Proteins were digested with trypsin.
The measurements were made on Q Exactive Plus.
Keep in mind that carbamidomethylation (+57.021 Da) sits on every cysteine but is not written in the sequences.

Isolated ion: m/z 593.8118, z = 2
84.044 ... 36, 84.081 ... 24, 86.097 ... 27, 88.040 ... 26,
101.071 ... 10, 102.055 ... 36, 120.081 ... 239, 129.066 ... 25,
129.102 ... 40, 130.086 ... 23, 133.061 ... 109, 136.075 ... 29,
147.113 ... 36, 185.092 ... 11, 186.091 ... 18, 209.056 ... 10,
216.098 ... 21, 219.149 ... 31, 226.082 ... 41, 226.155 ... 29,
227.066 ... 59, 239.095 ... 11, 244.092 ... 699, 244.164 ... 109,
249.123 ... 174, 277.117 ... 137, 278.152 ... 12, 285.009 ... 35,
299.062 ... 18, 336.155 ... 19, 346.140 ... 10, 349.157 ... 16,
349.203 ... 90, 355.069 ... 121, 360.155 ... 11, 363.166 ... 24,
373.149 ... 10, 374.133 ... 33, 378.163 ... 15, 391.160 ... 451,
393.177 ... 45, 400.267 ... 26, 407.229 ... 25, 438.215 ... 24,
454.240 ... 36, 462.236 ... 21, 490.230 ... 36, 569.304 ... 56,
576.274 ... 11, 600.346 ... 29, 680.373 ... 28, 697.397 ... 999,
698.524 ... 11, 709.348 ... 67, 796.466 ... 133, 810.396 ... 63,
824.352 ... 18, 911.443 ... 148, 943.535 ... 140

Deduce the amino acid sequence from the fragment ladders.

Given a precursor m/z of 593.8118 and a charge of 2+, the neutral mass equals 1185.609 Da.

Starting from water plus a proton (19.018), the y series reads from the C-terminus:
y1 147.113: +128.095 = K
y2 244.164: +97.051 = P
y3 400.267: +156.103 = R
y5 600.346: +200.079 = a gap, perhaps A + E
y6 697.397: +97.051 = P
y7 796.466: +99.069 = V
y8 943.535: +147.069 = F
Last y ion to MH+: 243.08 = a gap, perhaps D + Q, or E + N, or G + W

b series | from N-terminus | start H+ (1.007):
b2 244.092: +243.085 = a gap, perhaps D + Q, or E + N, or G + W
b3 391.160: +147.068 = F
b4 490.230: +99.070 = V

Sequence with mass gaps: {243.085}FVP{200.079}RPK.

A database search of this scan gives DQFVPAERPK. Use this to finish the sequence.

243.085 = DQ (calculated 243.086)
200.079 = AE (calculated 200.080)
The whole peptide comes to 1185.614 Da, against 1185.609 measured.

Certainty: 99%
Peak identities: y1 at 147.11; y2 at 244.16; y3 at 400.27; y5 at 600.35; y6 at 697.40; y6²⁺ at 349.20; y7 at 796.47; y8 at 943.54; b2 at 244.09; b3 at 391.16; b4 at 490.23; y1-H2O at 129.10; y1-NH3 at 130.09; y2-H2O at 226.16; y6-NH3 at 680.37; b2-H2O at 226.08; b2-NH3 at 227.07; b3-H2O at 373.15; b3-NH3 at 374.13; a1 at 88.04; a2 at 216.10; a3 at 363.17; a4 at 462.24; int PAER at 454.24; immonium E-H2O at 84.04; immonium K-NH3 at 84.08; immonium Q at 101.07; immonium E at 102.06; immonium F at 120.08